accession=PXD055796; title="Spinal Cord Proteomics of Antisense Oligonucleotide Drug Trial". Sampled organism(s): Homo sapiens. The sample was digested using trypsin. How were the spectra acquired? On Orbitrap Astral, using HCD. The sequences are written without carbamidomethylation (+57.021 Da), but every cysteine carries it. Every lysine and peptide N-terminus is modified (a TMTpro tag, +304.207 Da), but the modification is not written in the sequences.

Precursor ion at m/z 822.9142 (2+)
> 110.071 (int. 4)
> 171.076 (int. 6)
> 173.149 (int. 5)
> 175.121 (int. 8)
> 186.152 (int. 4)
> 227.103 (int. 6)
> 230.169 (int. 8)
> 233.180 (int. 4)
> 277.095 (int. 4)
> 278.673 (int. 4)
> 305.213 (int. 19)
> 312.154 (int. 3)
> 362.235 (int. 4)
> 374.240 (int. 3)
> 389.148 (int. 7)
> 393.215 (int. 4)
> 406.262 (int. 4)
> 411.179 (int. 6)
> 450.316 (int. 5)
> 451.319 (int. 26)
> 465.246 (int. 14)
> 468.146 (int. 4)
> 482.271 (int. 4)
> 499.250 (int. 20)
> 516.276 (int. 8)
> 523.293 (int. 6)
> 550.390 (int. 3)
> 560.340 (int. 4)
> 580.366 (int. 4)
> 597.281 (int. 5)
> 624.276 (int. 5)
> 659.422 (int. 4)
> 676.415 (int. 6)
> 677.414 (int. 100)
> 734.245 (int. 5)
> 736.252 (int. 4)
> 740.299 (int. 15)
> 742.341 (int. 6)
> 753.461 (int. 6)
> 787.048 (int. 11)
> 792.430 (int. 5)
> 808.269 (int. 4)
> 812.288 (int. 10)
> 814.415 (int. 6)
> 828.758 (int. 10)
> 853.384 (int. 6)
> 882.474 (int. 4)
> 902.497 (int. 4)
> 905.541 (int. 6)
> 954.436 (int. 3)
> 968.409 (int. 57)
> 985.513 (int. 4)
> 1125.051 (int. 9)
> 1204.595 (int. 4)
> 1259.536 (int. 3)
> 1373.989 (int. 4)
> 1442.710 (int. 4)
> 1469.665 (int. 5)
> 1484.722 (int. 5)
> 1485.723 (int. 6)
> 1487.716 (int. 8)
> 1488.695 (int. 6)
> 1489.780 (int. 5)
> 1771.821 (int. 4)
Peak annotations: 451.319: y1+ +K, 580.366: y2+ +E, 677.414: y3+ +P, 792.430: y4+ +D, 465.246: b1+ +C, 740.299: b3+ +CD, 853.384: b4+ +L, 968.409: b5+ +D, 597.281: a2+, 227.103: internal-PE, 389.148: internal-CDL, 305.213: cleaved tag
What it could be:
1) CCDLDPEK: almost certain, 99%
PTMs: only the fixed ones
Theoretical neutral mass: 1643.8144 Da
Backbone bonds with an ion: 6 of 7
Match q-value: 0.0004
Protein match: LIM domain kinase 1 (LIMK1, P53667)
Position in protein: 586-593
Species: Homo sapiens
Measured neutral mass: 1643.814 Da